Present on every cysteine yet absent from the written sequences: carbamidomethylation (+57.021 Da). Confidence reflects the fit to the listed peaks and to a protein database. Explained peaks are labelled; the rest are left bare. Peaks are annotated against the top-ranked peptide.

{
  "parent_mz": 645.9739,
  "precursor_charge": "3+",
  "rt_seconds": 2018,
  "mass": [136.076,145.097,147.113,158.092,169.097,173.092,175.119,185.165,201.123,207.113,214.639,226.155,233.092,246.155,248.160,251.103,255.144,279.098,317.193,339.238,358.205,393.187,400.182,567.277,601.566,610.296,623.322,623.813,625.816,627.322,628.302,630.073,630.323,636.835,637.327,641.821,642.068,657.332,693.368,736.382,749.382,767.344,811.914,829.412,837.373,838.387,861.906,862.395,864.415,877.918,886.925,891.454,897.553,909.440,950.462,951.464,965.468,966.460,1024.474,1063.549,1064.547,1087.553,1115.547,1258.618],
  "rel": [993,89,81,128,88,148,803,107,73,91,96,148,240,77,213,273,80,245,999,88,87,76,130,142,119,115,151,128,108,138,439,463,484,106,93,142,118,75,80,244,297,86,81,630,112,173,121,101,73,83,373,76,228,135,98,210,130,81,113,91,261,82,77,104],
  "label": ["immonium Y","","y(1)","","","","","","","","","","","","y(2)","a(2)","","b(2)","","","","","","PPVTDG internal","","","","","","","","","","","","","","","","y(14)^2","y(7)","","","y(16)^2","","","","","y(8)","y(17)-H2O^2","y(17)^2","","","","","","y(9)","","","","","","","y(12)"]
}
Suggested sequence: YDGEGRPPVTDGPFAETK
Match confidence: 99%
Molecular formula: C85H126N22O30; Theoretical neutral mass: 1934.9010 Da; Mass error: -0.6 ppm; Matched intensity: 32%; Cleavages seen: 9 of 17

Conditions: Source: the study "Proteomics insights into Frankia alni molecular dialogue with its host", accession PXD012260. Taxonomy: Frankia alni ACN14a. Enzyme: trypsin. The instrument used was Q Exactive.